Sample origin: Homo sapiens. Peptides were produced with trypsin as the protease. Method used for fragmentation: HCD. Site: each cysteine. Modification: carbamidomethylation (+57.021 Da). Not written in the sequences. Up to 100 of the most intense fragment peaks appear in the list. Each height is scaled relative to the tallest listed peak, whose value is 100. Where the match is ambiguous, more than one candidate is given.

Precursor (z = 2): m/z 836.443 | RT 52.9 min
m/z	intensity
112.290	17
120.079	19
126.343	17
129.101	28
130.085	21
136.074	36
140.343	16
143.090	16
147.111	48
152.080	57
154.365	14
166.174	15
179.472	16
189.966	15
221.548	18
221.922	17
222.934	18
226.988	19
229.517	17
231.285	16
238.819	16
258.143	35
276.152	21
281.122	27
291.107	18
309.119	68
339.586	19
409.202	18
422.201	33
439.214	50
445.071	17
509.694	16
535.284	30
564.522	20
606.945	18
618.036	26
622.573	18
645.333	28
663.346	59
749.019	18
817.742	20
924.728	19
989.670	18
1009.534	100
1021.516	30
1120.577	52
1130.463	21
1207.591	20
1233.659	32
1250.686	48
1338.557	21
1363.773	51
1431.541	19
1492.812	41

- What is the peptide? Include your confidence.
  (+42.01)-HELLQPFNVLYEK, probability 99%

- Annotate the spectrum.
  y1 147.11
y2 276.15
y3 439.21
y8 1009.53
y10 1250.69
y11 1363.77
y12 1492.81
b2 309.12
b3 422.20
b4 535.28
b5 663.35
b8 1021.52
b9 1120.58
b10 1233.66
y1-H2O 129.10
y1-NH3 130.09
y2-H2O 258.14
b2-H2O 291.11
b5-H2O 645.33
a1 152.08
a2 281.12
immonium F 120.08
immonium Y 136.07

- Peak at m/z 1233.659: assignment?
  m/z 1233.659 corresponds to b10, i.e. the first 10 residues (HELLQPFNVL), charge 1+.

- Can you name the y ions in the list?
  y1, y2, y3, y8, y10, y11 and y12.

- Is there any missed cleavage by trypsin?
  There are none.